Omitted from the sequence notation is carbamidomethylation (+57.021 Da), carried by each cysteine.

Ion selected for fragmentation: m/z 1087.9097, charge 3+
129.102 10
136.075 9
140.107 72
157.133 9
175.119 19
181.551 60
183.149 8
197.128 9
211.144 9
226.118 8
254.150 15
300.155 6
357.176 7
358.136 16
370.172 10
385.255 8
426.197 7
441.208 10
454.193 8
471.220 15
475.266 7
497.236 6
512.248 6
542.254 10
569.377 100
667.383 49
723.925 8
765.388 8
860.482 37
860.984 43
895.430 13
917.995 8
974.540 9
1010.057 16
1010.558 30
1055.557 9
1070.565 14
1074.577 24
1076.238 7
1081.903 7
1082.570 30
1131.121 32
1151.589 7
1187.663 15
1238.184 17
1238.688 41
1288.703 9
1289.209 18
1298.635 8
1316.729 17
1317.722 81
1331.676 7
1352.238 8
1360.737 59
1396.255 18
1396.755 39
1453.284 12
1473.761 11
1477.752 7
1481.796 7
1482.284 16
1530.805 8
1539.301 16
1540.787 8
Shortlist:
1) K(prop)DGNASGTTLLEALDCILPPTRPTDK(prop)PLR, 0.90
Molecular formula: C141H237N39O47S; Monoisotopic mass: 3260.7075 Da; Mass error: -0.1 ppm; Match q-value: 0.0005; Observed mass: 3260.707 Da
Fragment matches:
129.102 10 unknown
136.075 9 unknown
140.107 72 unknown
157.133 9 a1
175.119 19 y1
181.551 60 unknown
183.149 8 int. LP-CO
197.128 9 unknown
211.144 9 int. LP
226.118 8 unknown
254.150 15 unknown
300.155 6 b2
357.176 7 b3
358.136 16 int. DGNA
370.172 10 unknown
385.255 8 y3
426.197 7 unknown
441.208 10 unknown
454.193 8 b4-NH3
471.220 15 b4
475.266 7 unknown
497.236 6 unknown
512.248 6 unknown
542.254 10 b5
569.377 100 y4
667.383 49 y11²⁺
723.925 8 y12²⁺
765.388 8 unknown
860.482 37 y14²⁺
860.984 43 y14²⁺ M+1
895.430 13 unknown
917.995 8 y15²⁺
974.540 9 y16²⁺
1010.057 16 y17²⁺
1010.558 30 y17²⁺ M+1
1055.557 9 unknown
1070.565 14 unknown
1074.577 24 y18²⁺
1076.238 7 unknown
1081.903 7 precursor-H2O³⁺
1082.570 30 unknown
1131.121 32 y19²⁺
1151.589 7 unknown
1187.663 15 y20²⁺
1238.184 17 y21²⁺
1238.688 41 y21²⁺ M+1
1288.703 9 y22²⁺
1289.209 18 y22²⁺ M+1
1298.635 8 unknown
1316.729 17 y11-NH3
1317.722 81 unknown
1331.676 7 unknown
1352.238 8 unknown
1360.737 59 y24²⁺
1396.255 18 y25²⁺
1396.755 39 y25²⁺ M+1
1453.284 12 y26²⁺
1473.761 11 unknown
1477.752 7 unknown
1481.796 7 y27²⁺
1482.284 16 unknown
1530.805 8 unknown
1539.301 16 y28²⁺
1540.787 8 unknown

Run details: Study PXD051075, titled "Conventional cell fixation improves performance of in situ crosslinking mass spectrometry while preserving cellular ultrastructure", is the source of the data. The study's record names Escherichia coli and Homo sapiens. Digestion of the proteins employed trypsin. Instrument used: Orbitrap Eclipse. Fragmentation used: HCD.